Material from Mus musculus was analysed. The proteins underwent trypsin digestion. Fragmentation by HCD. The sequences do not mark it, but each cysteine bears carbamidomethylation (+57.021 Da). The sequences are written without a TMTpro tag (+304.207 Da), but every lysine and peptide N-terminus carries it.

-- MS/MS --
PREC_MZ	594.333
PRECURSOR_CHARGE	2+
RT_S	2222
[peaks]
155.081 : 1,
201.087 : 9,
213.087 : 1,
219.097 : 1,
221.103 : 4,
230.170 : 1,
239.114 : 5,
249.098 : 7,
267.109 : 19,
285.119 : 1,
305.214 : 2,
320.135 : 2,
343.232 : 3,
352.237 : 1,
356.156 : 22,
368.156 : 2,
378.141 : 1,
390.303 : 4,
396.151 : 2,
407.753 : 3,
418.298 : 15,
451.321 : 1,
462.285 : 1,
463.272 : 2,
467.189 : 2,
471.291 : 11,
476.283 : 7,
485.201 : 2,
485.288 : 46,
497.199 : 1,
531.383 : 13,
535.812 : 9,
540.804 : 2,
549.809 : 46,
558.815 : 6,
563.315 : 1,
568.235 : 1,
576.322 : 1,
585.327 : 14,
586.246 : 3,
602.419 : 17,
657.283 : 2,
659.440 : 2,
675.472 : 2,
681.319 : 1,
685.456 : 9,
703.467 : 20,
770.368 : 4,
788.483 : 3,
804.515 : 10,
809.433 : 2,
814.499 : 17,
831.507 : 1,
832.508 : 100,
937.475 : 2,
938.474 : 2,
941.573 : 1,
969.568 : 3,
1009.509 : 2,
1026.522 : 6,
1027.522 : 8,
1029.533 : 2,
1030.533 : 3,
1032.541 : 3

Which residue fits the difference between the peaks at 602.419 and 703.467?
Between the peaks lies a gap of 101.048, matching threonine (T), for which the residue mass is 101.048.

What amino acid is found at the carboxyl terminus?
The residue is alanine (A).

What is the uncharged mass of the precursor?
Using (m/z − 1.00728) × 2, the mass is 1186.651 Da.

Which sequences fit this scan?
ILATEHEA
Estimated probability: 99%

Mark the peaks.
[(201.087, "y2-18"), (219.097, "y2"), (239.114, "internal EH-28"), (249.098, "internal EH-18"), (267.109, "internal EH"), (305.214, "cleaved tag"), (356.156, "y3"), (368.156, "internal TEH"), (378.141, "internal EHE-18"), (390.303, "a1"), (396.151, "internal EHE"), (418.298, "b1"), (467.189, "y4-18"), (476.283, "b6-18^2"), (485.201, "y4"), (485.288, "b6^2"), (497.199, "internal TEHE"), (531.383, "b2"), (540.804, "b7-18^2"), (549.809, "b7^2"), (568.235, "y5-18"), (585.327, "precursor-18^2"), (586.246, "y5"), (602.419, "b3"), (657.283, "y6"), (675.472, "a4"), (685.456, "b4-18"), (703.467, "b4"), (770.368, "y7"), (804.515, "a5"), (814.499, "b5-18"), (832.508, "b5"), (941.573, "a6"), (969.568, "b6")]

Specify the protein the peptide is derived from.
Ras-specific guanine nucleotide-releasing factor 1 (Rasgrf1, P27671), residues 132 to 139.

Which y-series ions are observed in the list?
y2, y3, y4, y5, y6 and y7.

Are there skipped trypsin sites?
Missed cleavages: none.